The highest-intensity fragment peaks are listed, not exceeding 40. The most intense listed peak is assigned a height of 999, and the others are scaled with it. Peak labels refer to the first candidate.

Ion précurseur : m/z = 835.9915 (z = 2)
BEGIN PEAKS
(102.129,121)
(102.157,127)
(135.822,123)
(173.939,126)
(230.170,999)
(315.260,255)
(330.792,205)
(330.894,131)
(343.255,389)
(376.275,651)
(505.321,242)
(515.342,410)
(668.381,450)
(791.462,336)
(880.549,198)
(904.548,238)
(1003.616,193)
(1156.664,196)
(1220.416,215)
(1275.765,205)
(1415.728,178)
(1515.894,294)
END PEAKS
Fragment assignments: {"y1 +K[TMT6plex]": 376.28, "y2 +E": 505.32, "y3 +Y": 668.38, "y5 +LV": 880.55, "y7 +FE": 1156.66, "b1 +[TMT6plex]-L": 343.26, "b3 +TA": 515.34, "b5 +FE": 791.46, "b6 +L": 904.55, "b7 +V": 1003.62, "a1": 315.26}
Matches: {"[TMT6plex]-LTAFELVYEK[TMT6plex]": "firm, 99%"}
Modifications: a TMT 6/10/11-plex tag on the N-terminus and a TMT 6/10/11-plex tag on K10
Chemical formula: C74[13C]8H129N13[15N]2O21
Theoretical neutral mass: 1669.9697 Da
Explained intensity: 57%
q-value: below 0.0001
Precursor neutral mass: 1669.968 Da
Residues whose order the peaks leave open: T2-A3, F4-E5

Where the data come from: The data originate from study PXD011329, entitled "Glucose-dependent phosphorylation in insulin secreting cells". Material from Rattus norvegicus was analysed. Sample conditions: strain: INS-1E; material: cell lysate; medium: Krebs-Ringer bicarbonate HEPES buffer; multiplexed conditions: high glucose 16.7 mM and low glucose 2.5 mM at 5, 30 and 60 min. Digestion protease: trypsin. Note that the instrument was LTQ Orbitrap Elite.